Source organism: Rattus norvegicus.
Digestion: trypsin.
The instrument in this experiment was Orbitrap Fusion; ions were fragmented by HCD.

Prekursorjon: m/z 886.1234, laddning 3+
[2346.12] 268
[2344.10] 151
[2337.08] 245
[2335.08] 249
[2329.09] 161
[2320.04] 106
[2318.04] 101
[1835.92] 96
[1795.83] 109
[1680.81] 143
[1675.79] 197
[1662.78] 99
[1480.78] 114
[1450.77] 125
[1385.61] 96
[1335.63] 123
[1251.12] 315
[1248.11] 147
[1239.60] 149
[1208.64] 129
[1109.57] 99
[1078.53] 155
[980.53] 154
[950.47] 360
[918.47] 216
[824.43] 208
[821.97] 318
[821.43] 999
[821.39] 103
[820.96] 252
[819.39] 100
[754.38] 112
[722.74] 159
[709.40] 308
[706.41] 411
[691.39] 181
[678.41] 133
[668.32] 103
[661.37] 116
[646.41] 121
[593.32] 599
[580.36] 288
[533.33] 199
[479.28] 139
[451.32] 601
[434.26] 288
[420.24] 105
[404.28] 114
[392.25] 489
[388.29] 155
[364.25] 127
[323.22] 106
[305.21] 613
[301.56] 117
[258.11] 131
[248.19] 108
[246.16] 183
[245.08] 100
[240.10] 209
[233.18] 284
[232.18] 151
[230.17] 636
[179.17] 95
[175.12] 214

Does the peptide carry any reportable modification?
Yes, modified as follows: a TMTpro tag on the N-terminus and a TMTpro tag on K17.

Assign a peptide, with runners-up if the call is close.
[TMTpro]-SSNLDEQQELVERDEEK[TMTpro] [very strong, 99%]

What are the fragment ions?
internal EQ-H2O (240.10), internal DE (245.08), internal EQ (258.11), whole tag (305.21), a1 (364.25), b1 (392.25), y1 (451.32), b2 (479.28), y2 (580.36), b3 (593.32), y8++ (661.37), a4 (678.41), y3-H2O (691.39), b4 (706.41), y3 (709.40), b5 (821.43), y4 (824.43), y12++ (918.47), b6 (950.47), y5 (980.53), b7 (1078.53), y6 (1109.57), y7 (1208.64), b9 (1335.63), y9 (1450.77), y12 (1835.92)

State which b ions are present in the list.
b1, b2, b3, b4, b5, b6, b7 and b9.

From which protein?
Receptor-type tyrosine-protein phosphatase C (Ptprc, P04157), residues 578 to 594 (shared; other genes: 1).

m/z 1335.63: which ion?
m/z 1335.63 is identified as b9, representing the first 9 residues (SSNLDEQQE), charge 1+.